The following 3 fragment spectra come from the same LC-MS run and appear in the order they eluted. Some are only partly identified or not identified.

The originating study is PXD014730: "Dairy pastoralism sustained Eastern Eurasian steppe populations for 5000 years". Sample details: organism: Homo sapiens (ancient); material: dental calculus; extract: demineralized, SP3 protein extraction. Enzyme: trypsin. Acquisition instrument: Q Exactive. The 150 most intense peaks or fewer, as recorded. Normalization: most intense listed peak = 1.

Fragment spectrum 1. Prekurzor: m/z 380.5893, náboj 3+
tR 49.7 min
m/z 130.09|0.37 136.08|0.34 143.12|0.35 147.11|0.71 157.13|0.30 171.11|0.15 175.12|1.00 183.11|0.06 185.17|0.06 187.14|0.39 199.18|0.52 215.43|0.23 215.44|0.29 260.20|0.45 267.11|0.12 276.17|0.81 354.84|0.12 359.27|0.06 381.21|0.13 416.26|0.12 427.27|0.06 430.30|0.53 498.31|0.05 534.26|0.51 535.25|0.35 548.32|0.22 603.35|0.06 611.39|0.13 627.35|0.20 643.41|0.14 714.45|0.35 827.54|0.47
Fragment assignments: y1 +K at 147.11 | y2 +L at 260.20 | y3 +V at 359.27 | y4 +A at 430.30 | y7 +GGV at 643.41 | y8 +A at 714.45 | y9 +L at 827.54 | b7 at 611.39 | y1-NH3 at 130.09 | a2 at 157.13
First choice: LAKLAGGVAVLK, 60%; LAKLAGGVAVIK, 40%

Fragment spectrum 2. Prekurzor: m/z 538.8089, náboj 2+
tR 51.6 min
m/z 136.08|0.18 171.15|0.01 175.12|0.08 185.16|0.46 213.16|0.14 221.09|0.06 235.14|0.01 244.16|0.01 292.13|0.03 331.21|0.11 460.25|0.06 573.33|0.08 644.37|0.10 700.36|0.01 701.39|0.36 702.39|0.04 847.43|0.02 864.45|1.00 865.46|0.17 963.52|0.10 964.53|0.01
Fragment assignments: y1 +R at 175.12 | y3 +GV at 331.21 | y4 +E at 460.25 | y5 +L at 573.33 | y6 +A at 644.37 | y7 +G at 701.39 | y8 +Y at 864.45 | y9 +V at 963.52 | b2 +IV at 213.16 | y8-NH3 at 847.43 | a2 at 185.16 | internal YG at 221.09 | internal YGA at 292.13 | imm(Y) at 136.08 | y7 isotope at 702.39 | y8 isotope at 865.46 | y9 isotope at 964.53
First choice: IVYGALEGVR, 99%
Calculated monoisotopic mass: 1075.6026 Da | Matched intensity: 99%

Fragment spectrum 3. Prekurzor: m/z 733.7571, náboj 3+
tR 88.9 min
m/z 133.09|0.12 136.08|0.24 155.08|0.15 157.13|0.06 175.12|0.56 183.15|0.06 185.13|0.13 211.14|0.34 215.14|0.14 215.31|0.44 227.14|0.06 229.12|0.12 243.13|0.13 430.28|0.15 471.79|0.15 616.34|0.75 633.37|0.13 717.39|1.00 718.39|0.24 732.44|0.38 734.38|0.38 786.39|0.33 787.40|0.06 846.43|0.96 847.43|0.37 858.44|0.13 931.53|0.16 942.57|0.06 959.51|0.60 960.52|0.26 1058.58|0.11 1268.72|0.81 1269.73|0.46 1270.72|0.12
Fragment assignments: y1 +R at 175.12 | y4 +ALA at 430.28 | y6 +GE at 616.34 | y7 +T at 717.39 | y8 +E at 846.43 | y9 +L at 959.51 | y10 +V at 1058.58 | y12 +PL at 1268.72 | b10 at 931.53 | internal AL-CO at 157.13 | internal PL-CO at 183.15 | internal AL at 185.13 | internal PL at 211.14 | internal LE-CO at 215.14 | internal LE at 243.13 | internal PSVLVH at 633.37 | y7 isotope at 718.39 | y8 isotope at 847.43 | y9 isotope at 960.52 | y12 isotope at 1269.73 | y12 2nd isotope at 1270.72
First choice: AGAPSVLVHVPLVLETGEALAR, 90%
Calculated monoisotopic mass: 2198.2423 Da | Matched intensity: 74%